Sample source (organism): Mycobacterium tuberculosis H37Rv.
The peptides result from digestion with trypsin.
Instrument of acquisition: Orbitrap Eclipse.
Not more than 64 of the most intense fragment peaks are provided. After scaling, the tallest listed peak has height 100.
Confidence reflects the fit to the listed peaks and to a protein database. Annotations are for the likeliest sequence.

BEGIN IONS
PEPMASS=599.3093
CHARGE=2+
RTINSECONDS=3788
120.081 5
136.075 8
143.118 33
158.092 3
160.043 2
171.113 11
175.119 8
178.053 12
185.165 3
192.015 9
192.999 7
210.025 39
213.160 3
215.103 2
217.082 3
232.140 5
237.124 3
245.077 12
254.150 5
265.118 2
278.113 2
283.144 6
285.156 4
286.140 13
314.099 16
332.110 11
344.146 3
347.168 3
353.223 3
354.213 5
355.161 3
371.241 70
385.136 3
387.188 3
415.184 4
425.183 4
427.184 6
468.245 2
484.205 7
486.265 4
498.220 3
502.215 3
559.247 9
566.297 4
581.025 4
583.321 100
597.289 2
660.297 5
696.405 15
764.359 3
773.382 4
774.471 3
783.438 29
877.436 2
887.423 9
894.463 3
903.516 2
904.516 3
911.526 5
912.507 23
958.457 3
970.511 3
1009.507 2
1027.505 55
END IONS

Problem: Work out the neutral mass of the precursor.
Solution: The neutral mass is 1196.604 Da, from (m/z − 1.00728) × 2.

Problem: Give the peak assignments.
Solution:
- y1 +R, 175.12
- y3 +PV, 371.24
- y4 +D, 486.27
- y5 +P, 583.32
- y6 +I, 696.41
- y7 +S, 783.44
- y9 +DE, 1027.51
- b2 +AV, 171.11
- b3 +D, 286.14
- b4 +E, 415.18
- b5 +S, 502.22
- y1-17, 158.09
- y3-17, 354.21
- y5-17, 566.30
- y8-18, 894.46
- b5-18, 484.21
- b6-18, 597.29
- a2, 143.12
- a4, 387.19
- internal VD, 215.10
- internal ES, 217.08
- internal DE, 245.08
- internal DES-18, 314.10
- internal DES, 332.11
- internal VDE, 344.15

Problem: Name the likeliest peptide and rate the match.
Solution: AVDESIPDPVR (confidence 0.99)

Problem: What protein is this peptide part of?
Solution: Elongation factor Tu (tuf, P9WNN1), residues 196 to 206.

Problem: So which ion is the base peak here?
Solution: The peak at m/z 583.321 is assigned to y5, which represents the last 5 residues (PDPVR), charge 1+.

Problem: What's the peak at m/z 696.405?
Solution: m/z 696.405 = y6; the last 6 residues (IPDPVR), charge 1+.